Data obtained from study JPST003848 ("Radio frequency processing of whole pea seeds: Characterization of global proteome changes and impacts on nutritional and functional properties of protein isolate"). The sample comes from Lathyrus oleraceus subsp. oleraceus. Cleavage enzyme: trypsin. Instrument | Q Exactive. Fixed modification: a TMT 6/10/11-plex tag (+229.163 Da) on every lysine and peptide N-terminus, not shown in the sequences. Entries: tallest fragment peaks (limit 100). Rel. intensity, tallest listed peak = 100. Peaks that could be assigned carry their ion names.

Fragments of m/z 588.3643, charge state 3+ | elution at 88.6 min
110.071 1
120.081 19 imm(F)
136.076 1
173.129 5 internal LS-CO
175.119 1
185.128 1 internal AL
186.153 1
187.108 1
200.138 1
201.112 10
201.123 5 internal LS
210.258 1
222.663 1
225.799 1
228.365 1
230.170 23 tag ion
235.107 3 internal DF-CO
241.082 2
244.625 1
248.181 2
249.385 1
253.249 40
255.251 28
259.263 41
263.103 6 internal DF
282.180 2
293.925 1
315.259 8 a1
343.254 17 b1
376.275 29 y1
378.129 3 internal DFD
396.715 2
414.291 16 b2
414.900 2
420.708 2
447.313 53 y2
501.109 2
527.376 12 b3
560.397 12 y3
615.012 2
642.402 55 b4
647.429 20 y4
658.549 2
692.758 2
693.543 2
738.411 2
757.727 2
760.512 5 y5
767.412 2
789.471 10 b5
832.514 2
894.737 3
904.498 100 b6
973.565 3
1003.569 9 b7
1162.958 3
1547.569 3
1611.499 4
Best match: IALDFDVLSIAK
Probability: 99%
Mods: only the fixed ones | Chemical formula: C77[13C]8H141N15[15N]2O22 | Calculated mass: 1762.0646 Da | Mass error: +3.7 ppm | Explained intensity: 69% | Bonds covered: 11 of 11 | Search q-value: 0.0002 | Precursor neutral mass: 1762.071 Da